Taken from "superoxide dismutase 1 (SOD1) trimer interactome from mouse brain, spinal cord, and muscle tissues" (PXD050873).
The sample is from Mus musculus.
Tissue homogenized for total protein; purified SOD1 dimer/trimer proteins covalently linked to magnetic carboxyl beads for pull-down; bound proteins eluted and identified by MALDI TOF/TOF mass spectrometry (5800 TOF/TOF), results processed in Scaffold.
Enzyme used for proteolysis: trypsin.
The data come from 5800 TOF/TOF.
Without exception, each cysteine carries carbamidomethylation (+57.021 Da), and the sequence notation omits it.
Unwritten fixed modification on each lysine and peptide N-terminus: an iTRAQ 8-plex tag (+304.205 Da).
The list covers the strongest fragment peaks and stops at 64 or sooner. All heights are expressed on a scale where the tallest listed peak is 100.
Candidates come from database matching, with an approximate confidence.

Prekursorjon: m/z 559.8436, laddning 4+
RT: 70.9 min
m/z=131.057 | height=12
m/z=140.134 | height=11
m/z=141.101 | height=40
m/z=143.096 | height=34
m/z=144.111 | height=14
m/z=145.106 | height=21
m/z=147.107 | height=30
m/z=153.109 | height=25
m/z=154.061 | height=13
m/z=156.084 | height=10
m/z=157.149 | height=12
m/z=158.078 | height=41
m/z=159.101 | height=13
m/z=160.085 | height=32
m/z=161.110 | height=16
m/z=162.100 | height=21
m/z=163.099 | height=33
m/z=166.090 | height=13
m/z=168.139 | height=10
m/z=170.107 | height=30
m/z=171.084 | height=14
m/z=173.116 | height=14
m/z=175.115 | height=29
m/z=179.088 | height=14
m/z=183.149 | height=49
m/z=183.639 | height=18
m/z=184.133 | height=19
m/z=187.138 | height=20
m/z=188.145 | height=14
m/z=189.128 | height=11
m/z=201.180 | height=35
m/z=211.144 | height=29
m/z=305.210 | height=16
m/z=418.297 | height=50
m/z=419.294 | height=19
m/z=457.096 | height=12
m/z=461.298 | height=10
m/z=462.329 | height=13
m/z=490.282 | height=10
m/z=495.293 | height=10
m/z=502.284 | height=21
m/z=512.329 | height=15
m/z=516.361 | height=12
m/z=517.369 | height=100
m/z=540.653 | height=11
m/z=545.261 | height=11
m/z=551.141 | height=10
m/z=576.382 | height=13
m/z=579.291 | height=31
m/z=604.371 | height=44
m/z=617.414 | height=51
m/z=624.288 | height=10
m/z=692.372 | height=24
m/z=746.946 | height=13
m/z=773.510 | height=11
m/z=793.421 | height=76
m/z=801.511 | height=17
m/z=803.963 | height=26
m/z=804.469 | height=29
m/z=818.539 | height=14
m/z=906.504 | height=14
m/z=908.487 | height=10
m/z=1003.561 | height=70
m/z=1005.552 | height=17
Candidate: LVINGKPITIFQER [0.99]
Modified residues: only the fixed ones
Molecular formula: C89[13C]14H174N26[15N]2O26
Calculated mass: 2235.3564 Da
Intensity explained: 43%
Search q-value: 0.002
Observed mass: 2235.345 Da
Residues whose order the peaks leave open: F11-E13
Marked peaks:
m/z=131.057 | height=12 | id=unknown
m/z=140.134 | height=11 | id=unknown
m/z=141.101 | height=40 | id=unknown
m/z=143.096 | height=34 | id=unknown
m/z=144.111 | height=14 | id=unknown
m/z=145.106 | height=21 | id=unknown
m/z=147.107 | height=30 | id=unknown
m/z=153.109 | height=25 | id=unknown
m/z=154.061 | height=13 | id=unknown
m/z=156.084 | height=10 | id=unknown
m/z=157.149 | height=12 | id=unknown
m/z=158.078 | height=41 | id=unknown
m/z=159.101 | height=13 | id=unknown
m/z=160.085 | height=32 | id=unknown
m/z=161.110 | height=16 | id=unknown
m/z=162.100 | height=21 | id=unknown
m/z=163.099 | height=33 | id=unknown
m/z=166.090 | height=13 | id=unknown
m/z=168.139 | height=10 | id=unknown
m/z=170.107 | height=30 | id=unknown
m/z=171.084 | height=14 | id=unknown
m/z=173.116 | height=14 | id=unknown
m/z=175.115 | height=29 | id=y1
m/z=179.088 | height=14 | id=unknown
m/z=183.149 | height=49 | id=unknown
m/z=183.639 | height=18 | id=unknown
m/z=184.133 | height=19 | id=unknown
m/z=187.138 | height=20 | id=unknown
m/z=188.145 | height=14 | id=unknown
m/z=189.128 | height=11 | id=unknown
m/z=201.180 | height=35 | id=unknown
m/z=211.144 | height=29 | id=unknown
m/z=305.210 | height=16 | id=cleaved tag
m/z=418.297 | height=50 | id=b1
m/z=419.294 | height=19 | id=b1 13C
m/z=457.096 | height=12 | id=unknown
m/z=461.298 | height=10 | id=unknown
m/z=462.329 | height=13 | id=unknown
m/z=490.282 | height=10 | id=unknown
m/z=495.293 | height=10 | id=unknown
m/z=502.284 | height=21 | id=y8++
m/z=512.329 | height=15 | id=unknown
m/z=516.361 | height=12 | id=unknown
m/z=517.369 | height=100 | id=b2
m/z=540.653 | height=11 | id=unknown
m/z=545.261 | height=11 | id=unknown
m/z=551.141 | height=10 | id=unknown
m/z=576.382 | height=13 | id=unknown
m/z=579.291 | height=31 | id=y4
m/z=604.371 | height=44 | id=NGK internal
m/z=617.414 | height=51 | id=b6++
m/z=624.288 | height=10 | id=unknown
m/z=692.372 | height=24 | id=y5
m/z=746.946 | height=13 | id=y10++
m/z=773.510 | height=11 | id=a5
m/z=793.421 | height=76 | id=y6
m/z=801.511 | height=17 | id=b5
m/z=803.963 | height=26 | id=y11++
m/z=804.469 | height=29 | id=y11++ 13C
m/z=818.539 | height=14 | id=unknown
m/z=906.504 | height=14 | id=y7
m/z=908.487 | height=10 | id=unknown
m/z=1003.561 | height=70 | id=y8
m/z=1005.552 | height=17 | id=unknown